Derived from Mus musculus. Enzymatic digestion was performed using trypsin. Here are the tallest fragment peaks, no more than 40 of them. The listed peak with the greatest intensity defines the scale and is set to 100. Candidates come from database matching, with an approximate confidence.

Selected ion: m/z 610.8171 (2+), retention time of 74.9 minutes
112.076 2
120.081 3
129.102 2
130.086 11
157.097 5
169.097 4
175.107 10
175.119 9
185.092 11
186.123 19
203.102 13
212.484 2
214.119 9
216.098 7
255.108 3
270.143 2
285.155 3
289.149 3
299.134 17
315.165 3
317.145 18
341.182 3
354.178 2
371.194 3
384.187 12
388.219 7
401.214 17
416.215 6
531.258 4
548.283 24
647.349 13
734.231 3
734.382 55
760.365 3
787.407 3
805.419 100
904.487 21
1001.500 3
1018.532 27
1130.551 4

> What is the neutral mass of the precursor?
1219.620 Da, calculated as (m/z − 1.00728) × 2.

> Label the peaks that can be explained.
175.119 y1 +R
401.214 y3 +PE
548.283 y4 +F
647.349 y5 +V
734.382 y6 +S
805.419 y7 +A
904.487 y8 +V
1018.532 y9 +N
203.102 b2 +TT
317.145 b3 +N
416.215 b4 +V
384.187 y3-NH3
531.258 y4-NH3
787.407 y7-H2O
1001.500 y9-NH3
185.092 b2-H2O
299.134 b3-H2O
175.107 a2
289.149 a3
388.219 a4
186.123 int. NV-CO
214.119 int. NV
216.098 int. TN
285.155 int. NVA
315.165 int. TNV
120.081 immonium F

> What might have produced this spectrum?
TTNVASVFPER
How sure: secure, 99%
Competing matches: none in contention

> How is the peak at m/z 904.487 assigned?
mz=904.487; ion=y8; description=the last 8 residues (VASVFPER), charge 1+